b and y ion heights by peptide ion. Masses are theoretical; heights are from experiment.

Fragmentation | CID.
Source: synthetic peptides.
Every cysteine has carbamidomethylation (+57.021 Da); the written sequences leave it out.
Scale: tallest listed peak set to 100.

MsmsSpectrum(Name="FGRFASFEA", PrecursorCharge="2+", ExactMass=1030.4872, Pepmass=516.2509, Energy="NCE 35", peaks={471.727: (100, "b8++"), 813.404: (25, "b7+"), 579.304: (13, "b5+"), 666.336: (11, "b6+"), 508.267: (10, "b4+"), 407.206: (6, "b7++"), 453.198: (6, "y4+"), 219.098: (5, "y2+"), 361.198: (3, "b3+"), 366.166: (3, "y3+"), 942.447: (3, "b8+"), 442.717: (2, "y8++"), 671.304: (2, "y6+"), 414.206: (1, "y7++")})

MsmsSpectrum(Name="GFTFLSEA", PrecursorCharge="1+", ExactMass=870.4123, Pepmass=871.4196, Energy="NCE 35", peaks={782.372: (100, "b7+"), 566.282: (47, "y5+"), 653.329: (33, "b6+"), 667.330: (9, "y6+"), 419.214: (4, "y4+"), 453.213: (3, "b4+"), 306.130: (1, "y3+")})

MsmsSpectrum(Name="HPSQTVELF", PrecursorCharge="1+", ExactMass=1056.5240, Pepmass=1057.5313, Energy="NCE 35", peaks={892.452: (100, "b8+"), 920.472: (58, "y8+"), 823.420: (39, "y7+"), 779.368: (31, "b7+"), 736.388: (22, "y6+"), 650.326: (13, "b6+"), 608.329: (5, "y5+"), 507.281: (4, "y4+"), 551.257: (3, "b5+"), 450.210: (2, "b4+")})

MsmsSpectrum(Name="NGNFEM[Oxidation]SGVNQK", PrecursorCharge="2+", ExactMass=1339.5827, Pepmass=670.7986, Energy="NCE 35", peaks={389.214: (100, "y3+"), 908.414: (78, "y8+"), 1055.483: (60, "y9+"), 779.372: (58, "y7+"), 545.304: (48, "y5+"), 632.336: (48, "y6+"), 952.383: (31, "b9+"), 585.266: (28, "y10++"), 433.183: (26, "b4+"), 613.777: (25, "y11++"), 528.245: (19, "y9++"), 286.115: (14, "b3+"), 488.283: (14, "y4+"), 1066.426: (14, "b10+"), 275.171: (13, "y2+"), 1194.484: (12, "b11+"), 390.189: (11, "y7++"), 562.226: (11, "b5+"), 709.261: (8, "b6+"), 796.293: (6, "b7+"), 853.315: (4, "b8+"), 1169.526: (4, "y10+"), 454.711: (2, "y8++")})

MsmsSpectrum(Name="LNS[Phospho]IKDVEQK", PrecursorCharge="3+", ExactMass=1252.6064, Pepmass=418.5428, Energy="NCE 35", peaks={570.768: (100, "y9++"), 513.747: (34, "y8++"), 404.214: (20, "y3+"), 430.248: (18, "y7++"), 373.706: (17, "y6++"), 618.309: (16, "y5+"), 275.171: (12, "y2+"), 376.173: (12, "b6++"), 228.134: (11, "b2+"), 395.133: (9, "b3+"), 503.282: (9, "y4+"), 490.228: (8, "b8++"), 147.113: (7, "y1+"), 318.659: (7, "b5++"), 309.658: (5, "y5++"), 508.217: (4, "b4+"), 554.258: (4, "b9++"), 636.312: (4, "b5+"), 252.145: (3, "y4++"), 746.404: (3, "y6+"), 751.339: (3, "b6+"), 202.611: (2, "y3++"), 850.407: (2, "b7+"), 979.450: (2, "b8+"), 425.707: (1, "b7++")})

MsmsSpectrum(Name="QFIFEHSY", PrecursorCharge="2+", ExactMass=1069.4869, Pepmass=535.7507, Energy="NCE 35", peaks={682.283: (100, "y5+"), 795.367: (21, "y6+"), 398.187: (17, "y6++"), 406.172: (16, "y3+"), 389.218: (10, "b3+"), 276.134: (7, "b2+"), 445.214: (7, "b7++"), 182.081: (6, "y1+"), 269.113: (6, "y2+"), 341.645: (3, "y5++"), 802.388: (3, "b6+"), 889.420: (3, "b7+"), 471.721: (2, "y7++"), 665.329: (2, "b5+")})

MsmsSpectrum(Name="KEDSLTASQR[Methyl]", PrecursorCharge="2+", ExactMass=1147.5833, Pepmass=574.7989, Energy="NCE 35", peaks={1020.496: (100, "y9+"), 891.453: (92, "y8+"), 776.426: (71, "y7+"), 475.262: (35, "y4+"), 373.172: (31, "b3+"), 689.394: (30, "y6+"), 404.225: (22, "y3+"), 189.135: (13, "y1+"), 674.336: (13, "b6+"), 960.463: (11, "b9+"), 258.145: (10, "b2+"), 745.373: (10, "b7+"), 510.751: (8, "y9++"), 317.193: (5, "y2+"), 446.230: (5, "y8++"), 460.204: (5, "b4+"), 388.717: (4, "y7++"), 337.671: (3, "b6++"), 345.201: (2, "y6++"), 416.706: (2, "b8++"), 832.405: (2, "b8+"), 287.148: (1, "b5++")})

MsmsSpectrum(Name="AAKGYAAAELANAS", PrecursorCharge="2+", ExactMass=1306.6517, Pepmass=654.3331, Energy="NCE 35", peaks={601.812: (100, "b13++"), 566.293: (27, "b12++"), 833.415: (17, "b9+"), 704.373: (16, "b8+"), 946.499: (16, "b10+"), 1017.536: (16, "b11+"), 562.298: (15, "b6+"), 633.336: (15, "b7+"), 491.261: (10, "b5+"), 583.296: (9, "y12++"), 604.294: (9, "y6+"), 475.251: (8, "y5+"), 509.272: (6, "b11++"), 675.331: (6, "y7+"), 473.753: (5, "b10++"), 746.368: (5, "y8+"), 817.405: (5, "y9+"), 1131.579: (4, "b12+"), 291.130: (3, "y3+"), 362.167: (3, "y4+"), 328.198: (2, "b4+"), 618.815: (2, "y13++"), 1037.490: (2, "y11+")})

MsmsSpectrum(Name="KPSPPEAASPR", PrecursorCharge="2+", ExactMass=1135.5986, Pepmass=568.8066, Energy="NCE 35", peaks={412.717: (100, "y8++"), 824.426: (48, "y8+"), 911.458: (35, "y9+"), 504.759: (27, "y10++"), 226.155: (20, "b2+"), 1008.511: (19, "y10+"), 727.373: (18, "y7+"), 501.278: (14, "y5+"), 507.293: (11, "b5+"), 456.233: (10, "y9++"), 313.187: (9, "b3+"), 636.335: (9, "b6+"), 364.190: (7, "y7++"), 630.321: (7, "y6+"), 430.241: (4, "y4+"), 272.172: (3, "y2+"), 359.204: (3, "y3+"), 707.372: (3, "b7+"), 778.409: (3, "b8+"), 251.143: (2, "y5++"), 254.150: (2, "b5++"), 410.240: (2, "b4+"), 865.441: (2, "b9+"), 175.119: (1, "y1+"), 315.664: (1, "y6++"), 962.494: (1, "b10+")})

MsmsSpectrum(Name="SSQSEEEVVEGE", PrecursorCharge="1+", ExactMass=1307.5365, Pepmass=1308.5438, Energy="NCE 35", peaks={1104.469: (100, "b10+"), 975.427: (82, "b9+"), 876.358: (67, "b8+"), 1161.491: (49, "b11+"), 777.290: (11, "b7+"), 661.304: (6, "y6+"), 790.346: (4, "y7+"), 1134.480: (4, "y10+"), 648.247: (3, "b6+"), 1006.421: (3, "y9+"), 532.261: (2, "y5+"), 919.389: (1, "y8+")})

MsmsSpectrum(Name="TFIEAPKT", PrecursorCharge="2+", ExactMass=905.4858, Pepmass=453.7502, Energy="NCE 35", peaks={658.377: (100, "y6+"), 249.123: (47, "b2+"), 545.293: (29, "y5+"), 659.340: (29, "b6+"), 362.207: (12, "b3+"), 416.250: (12, "y4+"), 345.213: (10, "y3+"), 394.221: (10, "b7++"), 491.250: (7, "b4+"), 787.435: (7, "b7+"), 403.226: (6, "y7++"), 562.287: (6, "b5+"), 248.160: (2, "y2+"), 805.445: (2, "y7+")})

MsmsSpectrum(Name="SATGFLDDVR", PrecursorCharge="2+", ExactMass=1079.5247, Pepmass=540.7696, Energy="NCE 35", peaks={461.735: (100, "y8++"), 617.325: (53, "y5+"), 821.415: (31, "y7+"), 504.241: (30, "y4+"), 274.187: (29, "y2+"), 764.394: (21, "y6+"), 922.463: (19, "y8+"), 464.214: (14, "b5+"), 807.352: (13, "b8+"), 577.298: (9, "b6+"), 260.124: (7, "b3+"), 389.214: (6, "y3+"), 692.325: (4, "b7+"), 906.420: (4, "b9+"), 175.119: (3, "y1+"), 317.146: (3, "b4+"), 382.701: (3, "y6++"), 159.076: (2, "b2+"), 497.254: (2, "y9++")})

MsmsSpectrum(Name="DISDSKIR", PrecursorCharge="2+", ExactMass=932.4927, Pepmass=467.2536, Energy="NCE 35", peaks={705.389: (100, "y6+"), 353.198: (84, "y6++"), 409.740: (54, "y7++"), 503.330: (25, "y4+"), 229.118: (18, "b2+"), 618.357: (18, "y5+"), 252.169: (9, "y4++"), 288.203: (8, "y2+"), 416.298: (6, "y3+"), 175.119: (5, "y1+"), 309.682: (4, "y5++"), 316.150: (4, "b3+"), 431.177: (4, "b4+"), 759.388: (4, "b7+"), 518.209: (2, "b5+"), 646.304: (1, "b6+")})